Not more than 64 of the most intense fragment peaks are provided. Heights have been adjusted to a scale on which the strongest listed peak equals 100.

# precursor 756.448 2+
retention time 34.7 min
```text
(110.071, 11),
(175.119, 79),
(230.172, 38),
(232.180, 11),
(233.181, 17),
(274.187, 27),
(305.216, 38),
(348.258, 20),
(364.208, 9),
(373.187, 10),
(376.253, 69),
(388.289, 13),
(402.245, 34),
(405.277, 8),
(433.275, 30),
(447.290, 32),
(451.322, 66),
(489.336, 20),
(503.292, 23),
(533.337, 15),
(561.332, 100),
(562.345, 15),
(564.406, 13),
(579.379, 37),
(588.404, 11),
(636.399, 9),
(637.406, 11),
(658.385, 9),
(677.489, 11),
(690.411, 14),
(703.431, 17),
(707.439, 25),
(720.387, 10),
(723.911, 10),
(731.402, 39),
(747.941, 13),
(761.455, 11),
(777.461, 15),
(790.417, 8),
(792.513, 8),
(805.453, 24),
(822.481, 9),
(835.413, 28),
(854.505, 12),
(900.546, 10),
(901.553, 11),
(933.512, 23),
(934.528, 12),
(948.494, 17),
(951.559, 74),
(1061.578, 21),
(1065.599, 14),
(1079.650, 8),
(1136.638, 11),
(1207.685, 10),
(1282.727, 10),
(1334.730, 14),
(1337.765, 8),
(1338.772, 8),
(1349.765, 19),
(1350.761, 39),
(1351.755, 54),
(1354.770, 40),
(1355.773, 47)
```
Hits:
1. (+304.21)-AANPFQQK(+304.21) (very strong, 99%)
Theoretical neutral mass: 1510.8753 Da; Share of listed intensity explained: 43%; Backbone bonds with an ion: 7 of 7; Protein match: Protein tweety homolog 3 (TTYH3, Q9C0H2); Residues: 303-310; Residues whose order the peaks leave open: none
Fragment assignments: intact tag (305.216); a1 (348.258); internal-PFQ (373.187); b1 (376.253); b2 (447.290); y1 (451.322); a3 (533.337); b3 (561.332); y2 (579.379); b4 (658.385); y3-17 (690.411); y3 (707.439); a5 (777.461); b5 (805.453); y4 (854.505); b6 (933.512); y5-17 (934.528); y5 (951.559); b7 (1061.578); y6 (1065.599); y7 (1136.638)

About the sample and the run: Derived from Homo sapiens. Sample conditions: material: cells. Cleaved with trypsin. The fragmentation method was HCD.